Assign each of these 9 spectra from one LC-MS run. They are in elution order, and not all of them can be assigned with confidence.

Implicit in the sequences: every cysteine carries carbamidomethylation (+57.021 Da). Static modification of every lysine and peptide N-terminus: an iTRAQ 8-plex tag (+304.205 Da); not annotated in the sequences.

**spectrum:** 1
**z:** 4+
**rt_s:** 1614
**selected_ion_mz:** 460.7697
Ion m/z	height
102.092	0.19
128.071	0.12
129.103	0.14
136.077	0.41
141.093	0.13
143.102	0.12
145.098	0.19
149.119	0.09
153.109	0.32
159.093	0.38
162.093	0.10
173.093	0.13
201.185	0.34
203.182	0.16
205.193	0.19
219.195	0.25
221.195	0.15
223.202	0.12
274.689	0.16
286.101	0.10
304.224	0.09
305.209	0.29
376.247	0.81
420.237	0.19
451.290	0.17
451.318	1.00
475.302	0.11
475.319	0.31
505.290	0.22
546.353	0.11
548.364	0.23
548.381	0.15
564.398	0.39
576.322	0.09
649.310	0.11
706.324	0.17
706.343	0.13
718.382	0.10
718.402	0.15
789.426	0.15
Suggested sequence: AVAGDASESALLK
Confidence: very high, 99%
Not ruled out: -
Chemical formula: C66[13C]14H138N20[15N]2O26
Precursor mass error: -3.6 ppm
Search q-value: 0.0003
Observed mass: 1839.050 Da
Labelled peaks:
451.318 y1
376.247 b1
564.398 y2
475.319 b2
305.209 whole tag
718.402 b5
789.426 b6
546.353 b3

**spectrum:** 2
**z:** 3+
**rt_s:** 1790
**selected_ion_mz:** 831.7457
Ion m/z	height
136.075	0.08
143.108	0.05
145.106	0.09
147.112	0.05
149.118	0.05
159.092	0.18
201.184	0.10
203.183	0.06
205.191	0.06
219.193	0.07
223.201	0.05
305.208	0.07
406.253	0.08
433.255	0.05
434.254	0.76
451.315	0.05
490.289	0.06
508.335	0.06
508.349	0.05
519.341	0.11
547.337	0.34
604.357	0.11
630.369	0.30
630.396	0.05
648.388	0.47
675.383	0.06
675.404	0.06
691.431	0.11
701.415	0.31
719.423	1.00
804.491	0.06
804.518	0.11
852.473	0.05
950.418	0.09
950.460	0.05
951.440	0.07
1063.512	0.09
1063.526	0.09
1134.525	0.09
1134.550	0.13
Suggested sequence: GQCGENLAWASYDQTGK
Confidence: high, 90%
Not ruled out: -
Chemical formula: C93[13C]14H165N29[15N]2O35S
Precursor mass error: -2.5 ppm
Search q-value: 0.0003
Observed mass: 2492.215 Da
Labelled peaks:
719.423 y4-H2O
159.092 immonium W
1134.550 b8
1063.512 b7
950.418 b6
136.075 immonium Y
508.335 y2
490.289 b2
451.315 y1
852.473 y5

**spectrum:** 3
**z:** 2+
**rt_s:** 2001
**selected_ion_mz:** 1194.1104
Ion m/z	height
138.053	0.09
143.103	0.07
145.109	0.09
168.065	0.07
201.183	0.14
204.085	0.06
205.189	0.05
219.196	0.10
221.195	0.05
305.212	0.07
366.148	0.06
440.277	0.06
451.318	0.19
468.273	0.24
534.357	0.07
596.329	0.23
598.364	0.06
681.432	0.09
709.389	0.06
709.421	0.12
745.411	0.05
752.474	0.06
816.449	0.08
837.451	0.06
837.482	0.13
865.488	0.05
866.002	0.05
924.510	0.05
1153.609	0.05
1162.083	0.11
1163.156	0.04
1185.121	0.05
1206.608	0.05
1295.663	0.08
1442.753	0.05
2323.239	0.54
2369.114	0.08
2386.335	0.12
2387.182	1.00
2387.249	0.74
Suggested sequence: YQLQSQENFEAFM[Oxidation]K
Confidence: very high, 99%
Not ruled out: -
Chemical formula: C93[13C]14H163N25[15N]2O32S
Precursor mass error: -1.1 ppm
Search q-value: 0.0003
Observed mass: 2386.206 Da
Labelled peaks:
468.273 b1
596.329 b2
451.318 y1
837.482 b4
709.421 b3
681.432 a3
816.449 y4
1295.663 b8
534.357 y2-CH4SO
305.212 whole tag
440.277 a1
598.364 y2
366.148 int AFM[Oxidation]
924.510 b5
1206.608 y7
745.411 y3
1185.121 precursor-H2O++

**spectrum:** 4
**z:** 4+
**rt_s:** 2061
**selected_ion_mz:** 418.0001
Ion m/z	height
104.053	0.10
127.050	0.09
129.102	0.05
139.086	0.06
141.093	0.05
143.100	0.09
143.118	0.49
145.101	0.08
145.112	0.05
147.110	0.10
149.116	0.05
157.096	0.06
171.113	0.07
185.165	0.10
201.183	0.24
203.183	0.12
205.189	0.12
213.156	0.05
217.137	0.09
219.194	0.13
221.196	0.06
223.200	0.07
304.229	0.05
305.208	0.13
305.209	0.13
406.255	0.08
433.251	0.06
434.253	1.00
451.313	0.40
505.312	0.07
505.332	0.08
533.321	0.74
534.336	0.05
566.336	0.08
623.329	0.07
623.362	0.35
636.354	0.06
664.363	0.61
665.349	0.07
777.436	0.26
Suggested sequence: EVMLVGIGDK
Confidence: very high, 99%
Not ruled out: -
Chemical formula: C60[13C]14H129N17[15N]2O21S
Precursor mass error: -1.7 ppm
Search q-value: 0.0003
Observed mass: 1667.971 Da
Labelled peaks:
434.253 b1
533.321 b2
664.363 b3
143.118 int GI-CO
451.313 y1
623.362 y3
777.436 b4
305.209 whole tag
104.053 immonium M
185.165 int LV-CO
566.336 y2
406.255 a1
505.332 a2
171.113 int GI
636.354 a3
157.096 int VG
129.102 int VG-CO
213.156 int LV

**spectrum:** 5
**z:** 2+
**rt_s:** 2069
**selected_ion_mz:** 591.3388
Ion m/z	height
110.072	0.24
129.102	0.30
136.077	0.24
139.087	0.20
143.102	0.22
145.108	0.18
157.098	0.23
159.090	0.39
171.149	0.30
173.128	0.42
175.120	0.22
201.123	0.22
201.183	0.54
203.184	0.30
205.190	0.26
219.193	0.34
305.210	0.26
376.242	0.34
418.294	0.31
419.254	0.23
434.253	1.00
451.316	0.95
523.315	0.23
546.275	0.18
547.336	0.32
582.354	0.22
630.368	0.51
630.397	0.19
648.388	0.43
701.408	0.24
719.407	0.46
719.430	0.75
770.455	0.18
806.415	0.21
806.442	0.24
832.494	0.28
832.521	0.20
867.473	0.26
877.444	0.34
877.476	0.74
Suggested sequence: no reliable match
Observed mass: 1180.663 Da

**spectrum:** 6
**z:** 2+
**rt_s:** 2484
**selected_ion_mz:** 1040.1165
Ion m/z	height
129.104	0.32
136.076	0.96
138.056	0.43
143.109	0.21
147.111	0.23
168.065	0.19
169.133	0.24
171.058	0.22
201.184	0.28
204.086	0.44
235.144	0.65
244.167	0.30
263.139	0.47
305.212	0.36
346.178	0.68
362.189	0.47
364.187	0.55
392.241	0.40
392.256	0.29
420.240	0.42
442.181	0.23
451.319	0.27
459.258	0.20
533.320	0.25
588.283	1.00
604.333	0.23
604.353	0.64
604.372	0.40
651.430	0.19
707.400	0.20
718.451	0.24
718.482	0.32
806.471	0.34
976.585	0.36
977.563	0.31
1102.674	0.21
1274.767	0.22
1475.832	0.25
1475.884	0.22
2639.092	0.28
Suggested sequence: DLAPYLPSVTPGLK
Confidence: high, 90%
Not ruled out: -
Chemical formula: C83[13C]14H159N21[15N]2O26
Precursor mass error: -2.5 ppm
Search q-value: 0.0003
Observed mass: 2078.218 Da
Labelled peaks:
136.076 immonium Y
604.353 b3
420.240 b1
392.241 a1
305.212 whole tag
718.482 y4
977.563 b6
451.319 y1
533.320 b2
1475.884 y11
1102.674 y8

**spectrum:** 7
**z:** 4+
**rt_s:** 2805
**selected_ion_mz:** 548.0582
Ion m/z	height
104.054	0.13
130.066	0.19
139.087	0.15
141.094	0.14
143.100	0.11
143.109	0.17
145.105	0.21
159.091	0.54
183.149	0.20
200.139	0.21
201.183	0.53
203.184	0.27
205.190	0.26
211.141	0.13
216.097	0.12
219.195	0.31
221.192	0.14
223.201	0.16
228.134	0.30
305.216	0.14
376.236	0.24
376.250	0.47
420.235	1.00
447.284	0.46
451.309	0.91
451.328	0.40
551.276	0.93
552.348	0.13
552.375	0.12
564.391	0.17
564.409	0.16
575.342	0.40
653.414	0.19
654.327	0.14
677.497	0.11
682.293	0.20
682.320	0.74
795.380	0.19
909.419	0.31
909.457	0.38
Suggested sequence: DMMLNIINSSITTK
Confidence: high, 90%
Not ruled out: -
Chemical formula: C80[13C]14H165N23[15N]2O29S2
Precursor mass error: -0.9 ppm
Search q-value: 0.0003
Observed mass: 2188.204 Da
Labelled peaks:
420.235 b1
551.276 b2
682.320 b3
575.342 y8-H2O++
909.457 b5
653.414 y3
654.327 a3
104.054 immonium M
552.375 y2

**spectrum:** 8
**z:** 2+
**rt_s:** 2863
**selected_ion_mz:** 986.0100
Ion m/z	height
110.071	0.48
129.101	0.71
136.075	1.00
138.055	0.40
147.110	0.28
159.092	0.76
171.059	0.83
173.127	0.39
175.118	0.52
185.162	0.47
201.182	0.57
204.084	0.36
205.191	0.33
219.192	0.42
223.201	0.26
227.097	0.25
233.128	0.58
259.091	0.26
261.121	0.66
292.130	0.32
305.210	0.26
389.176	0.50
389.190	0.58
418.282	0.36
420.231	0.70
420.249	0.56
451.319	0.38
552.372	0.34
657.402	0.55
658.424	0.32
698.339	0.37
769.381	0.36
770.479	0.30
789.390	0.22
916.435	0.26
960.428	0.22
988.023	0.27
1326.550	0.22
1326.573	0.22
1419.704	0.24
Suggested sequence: DMFAFMGSLDTK
Confidence: high, 90%
Not ruled out: -
Chemical formula: C74[13C]14H139N19[15N]2O25S2
Precursor mass error: -2.5 ppm
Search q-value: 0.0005
Observed mass: 1970.005 Da
Labelled peaks:
420.231 b1
451.319 y1
698.339 b3
769.381 b4
552.372 y2
305.210 whole tag
916.435 b5

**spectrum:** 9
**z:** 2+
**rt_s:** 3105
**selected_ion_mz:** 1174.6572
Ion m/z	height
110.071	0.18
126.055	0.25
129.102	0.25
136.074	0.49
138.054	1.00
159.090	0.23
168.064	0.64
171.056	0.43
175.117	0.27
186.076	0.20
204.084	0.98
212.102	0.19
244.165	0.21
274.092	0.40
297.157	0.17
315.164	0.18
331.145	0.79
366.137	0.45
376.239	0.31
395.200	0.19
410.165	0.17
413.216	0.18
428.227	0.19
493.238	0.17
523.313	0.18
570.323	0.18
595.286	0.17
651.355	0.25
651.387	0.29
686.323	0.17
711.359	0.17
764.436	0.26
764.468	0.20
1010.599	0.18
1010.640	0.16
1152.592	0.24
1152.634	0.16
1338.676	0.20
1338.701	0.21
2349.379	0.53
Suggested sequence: AFQLWSDVSPLTFTK
Confidence: high, 90%
Not ruled out: -
Chemical formula: C97[13C]14H170N24[15N]2O29
Precursor mass error: -1.7 ppm
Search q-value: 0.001
Observed mass: 2347.300 Da
Labelled peaks:
651.387 b3
1152.592 b7
159.090 immonium W
1338.701 b9
764.468 b4
523.313 b2
1010.599 y6

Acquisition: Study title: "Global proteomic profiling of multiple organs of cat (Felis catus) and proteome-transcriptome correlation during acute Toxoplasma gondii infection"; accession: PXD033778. Species of origin: Felis catus. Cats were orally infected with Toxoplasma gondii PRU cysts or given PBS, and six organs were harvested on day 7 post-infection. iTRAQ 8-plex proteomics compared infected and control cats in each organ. Tissue lysed in urea/thiourea, trypsin digestion, 8-plex iTRAQ labelling, SCX into 20 fractions, nanoLC on C18, TripleTOF 5600 data-dependent acquisition. Sample details: time: 7 days post-infection. Digestion: trypsin. MS instrument: TripleTOF 5600.